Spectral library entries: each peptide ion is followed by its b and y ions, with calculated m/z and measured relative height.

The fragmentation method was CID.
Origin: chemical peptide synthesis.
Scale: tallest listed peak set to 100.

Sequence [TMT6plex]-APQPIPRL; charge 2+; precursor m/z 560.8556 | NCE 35
- 301.207 : 46 <b(1)>
- 385.256 : 8 <y(3)>
- 398.260 : 1 <b(2)>
- 410.756 : 2 <y(7) 2+>
- 495.308 : 30 <b(7) 2+>
- 498.340 : 3 <y(4)>
- 526.319 : 20 <b(3)>
- 595.393 : 20 <y(5)>
- 623.371 : 1 <b(4)>
- 723.451 : 1 <y(6)>
- 736.456 : 39 <b(5)>
- 820.504 : 100 <y(7)>

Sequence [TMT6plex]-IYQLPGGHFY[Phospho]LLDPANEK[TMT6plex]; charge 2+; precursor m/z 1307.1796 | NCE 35
- 376.276 : 4 <y(1)>
- 505.318 : 4 <y(2)>
- 506.318 : 4 <b(2)>
- 619.361 : 5 <y(3)>
- 634.376 : 15 <b(3)>
- 690.398 : 1 <y(4)>
- 747.460 : 24 <b(4)>
- 787.451 : 100 <y(5)>
- 828.405 : 1 <y(11) 2+>
- 844.513 : 2 <b(5)>
- 885.427 : 2 <y(13) 2+>
- 901.534 : 2 <b(6)>
- 902.478 : 9 <y(6)>
- 913.958 : 2 <b(13) 2+>
- 933.953 : 2 <y(14) 2+>
- 958.556 : 3 <b(7)>
- 962.484 : 1 <b(14) 2+>
- 990.495 : 1 <y(15) 2+>
- 998.003 : 3 <b(15) 2+>
- 1015.562 : 4 <y(7)>
- 1095.615 : 7 <b(8)>
- 1119.545 : 2 <b(17) 2+>
- 1128.646 : 6 <y(8)>
- 1136.056 : 4 <y(17) 2+>
- 1242.683 : 15 <b(9)>
- 1371.676 : 2 <y(9)>
- 1485.713 : 4 <b(10)>
- 1518.744 : 6 <y(10)>
- 1598.797 : 3 <b(11)>
- 1655.803 : 2 <y(11)>
- 1711.881 : 5 <b(12)>
- 1712.825 : 6 <y(12)>
- 1769.846 : 10 <y(13)>
- 1826.908 : 61 <b(13)>
- 1866.899 : 12 <y(14)>
- 1979.983 : 1 <y(15)>
- 1994.998 : 1 <b(15)>

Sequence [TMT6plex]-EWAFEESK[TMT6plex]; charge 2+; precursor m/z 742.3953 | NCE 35
- 359.213 : 87 <b(1)>
- 376.276 : 24 <y(1)>
- 463.308 : 81 <y(2)>
- 545.292 : 72 <b(2)>
- 592.350 : 65 <y(3)>
- 616.329 : 90 <b(3)>
- 721.393 : 56 <y(4)>
- 763.398 : 42 <b(4)>
- 868.461 : 100 <y(5)>
- 892.440 : 63 <b(5)>
- 939.498 : 85 <y(6)>
- 1021.483 : 61 <b(6)>
- 1108.515 : 16 <b(7)>
- 1125.578 : 90 <y(7)>

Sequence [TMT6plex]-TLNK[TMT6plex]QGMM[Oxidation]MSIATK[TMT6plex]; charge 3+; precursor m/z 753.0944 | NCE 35
- 376.276 : 25 <y(1)>
- 477.323 : 50 <y(2)>
- 522.334 : 25 <b(5) 2+>
- 548.361 : 100 <y(3)>
- 550.845 : 25 <b(6) 2+>
- 616.365 : 50 <b(7) 2+>
- 661.445 : 50 <y(4)>
- 689.883 : 50 <b(8) 2+>
- 798.919 : 50 <b(10) 2+>
- 855.461 : 25 <b(11) 2+>
- 879.517 : 25 <y(6)>
- 890.980 : 50 <b(12) 2+>

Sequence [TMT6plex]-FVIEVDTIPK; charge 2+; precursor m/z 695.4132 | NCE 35
- 244.166 : 95 <y(2)>
- 357.250 : 4 <y(3)>
- 377.239 : 16 <b(1)>
- 401.221 : 1 <y(7) 2+>
- 458.297 : 41 <y(4)>
- 476.307 : 9 <b(2)>
- 507.298 : 5 <y(9) 2+>
- 573.324 : 3 <y(5)>
- 589.391 : 24 <b(3)>
- 672.393 : 23 <y(6)>
- 718.434 : 43 <b(4)>
- 817.502 : 27 <b(5)>
- 914.519 : 4 <y(8)>
- 932.529 : 99 <b(6)>
- 1013.588 : 9 <y(9)>
- 1033.577 : 64 <b(7)>
- 1146.661 : 100 <b(8)>

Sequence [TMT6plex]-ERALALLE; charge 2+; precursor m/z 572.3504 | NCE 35
- 261.145 : 7 <y(2)>
- 350.221 : 3 <b(4) 2+>
- 359.213 : 3 <b(1)>
- 385.740 : 14 <b(5) 2+>
- 442.282 : 45 <b(6) 2+>
- 498.824 : 100 <b(7) 2+>
- 515.314 : 3 <b(2)>
- 558.350 : 3 <y(5)>
- 586.351 : 1 <b(3)>
- 699.435 : 2 <b(4)>
- 770.472 : 8 <b(5)>
- 785.488 : 4 <y(7)>
- 883.556 : 28 <b(6)>
- 996.640 : 6 <b(7)>

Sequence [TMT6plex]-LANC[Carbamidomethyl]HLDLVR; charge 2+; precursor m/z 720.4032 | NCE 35
- 274.187 : 3 <y(2)>
- 343.254 : 20 <b(1)>
- 387.271 : 84 <y(3)>
- 413.216 : 15 <b(5) 2+>
- 414.291 : 15 <b(2)>
- 469.758 : 11 <b(6) 2+>
- 502.298 : 9 <y(4)>
- 527.271 : 100 <b(7) 2+>
- 528.334 : 32 <b(3)>
- 549.280 : 3 <y(9) 2+>
- 583.813 : 49 <b(8) 2+>
- 615.382 : 10 <y(5)>
- 633.347 : 21 <b(9) 2+>
- 688.365 : 18 <b(4)>
- 752.441 : 12 <y(6)>
- 825.424 : 16 <b(5)>
- 912.472 : 10 <y(7)>
- 938.508 : 10 <b(6)>
- 1026.515 : 17 <y(8)>
- 1053.535 : 90 <b(7)>
- 1097.552 : 35 <y(9)>
- 1166.619 : 8 <b(8)>
- 1265.687 : 22 <b(9)>

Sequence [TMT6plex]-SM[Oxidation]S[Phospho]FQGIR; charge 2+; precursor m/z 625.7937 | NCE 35
- 175.119 : 5 <y(1)>
- 288.203 : 28 <y(2)>
- 310.679 : 6 <y(5) 2+>
- 317.202 : 23 <b(1)>
- 345.224 : 89 <y(3)>
- 464.238 : 20 <b(2)>
- 467.696 : 6 <y(7) 2+>
- 473.283 : 57 <y(4)>
- 620.352 : 100 <y(5)>
- 631.236 : 3 <b(3)>
- 778.304 : 5 <b(4)>
- 787.350 : 16 <y(6)>
- 906.363 : 67 <b(5)>
- 934.385 : 10 <y(7)>
- 963.384 : 27 <b(6)>
- 1076.469 : 58 <b(7)>